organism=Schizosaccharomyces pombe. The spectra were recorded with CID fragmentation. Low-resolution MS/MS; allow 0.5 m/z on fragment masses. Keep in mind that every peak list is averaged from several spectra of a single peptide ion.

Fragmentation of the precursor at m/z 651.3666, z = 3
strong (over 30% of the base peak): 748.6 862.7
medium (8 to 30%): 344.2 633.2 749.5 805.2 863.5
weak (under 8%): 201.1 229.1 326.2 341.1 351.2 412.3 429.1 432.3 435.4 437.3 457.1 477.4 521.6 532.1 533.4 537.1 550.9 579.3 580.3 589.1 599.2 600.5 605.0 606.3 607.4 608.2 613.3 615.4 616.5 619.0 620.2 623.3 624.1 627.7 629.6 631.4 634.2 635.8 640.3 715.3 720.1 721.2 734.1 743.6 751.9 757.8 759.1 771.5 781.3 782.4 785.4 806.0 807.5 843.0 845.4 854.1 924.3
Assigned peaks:
- y13++, 720.1
- y14++ +G, 748.6
- y15++ +L, 805.2
- y16++ +D, 862.7
- b2 +DL, 229.1
- b3 +D, 344.2
- b4 +L, 457.1
- a2, 201.1
Candidate sequences:
  DLDLGQLATAYALLHLPK | 90%
PTMs: none; Monoisotopic mass: 1951.0779 Da; Intensity explained: 54%; Bonds covered: 4 of 17; From protein: ATP-dependent rRNA helicase spb4 (spb4, O74764); Taxon: Schizosaccharomyces pombe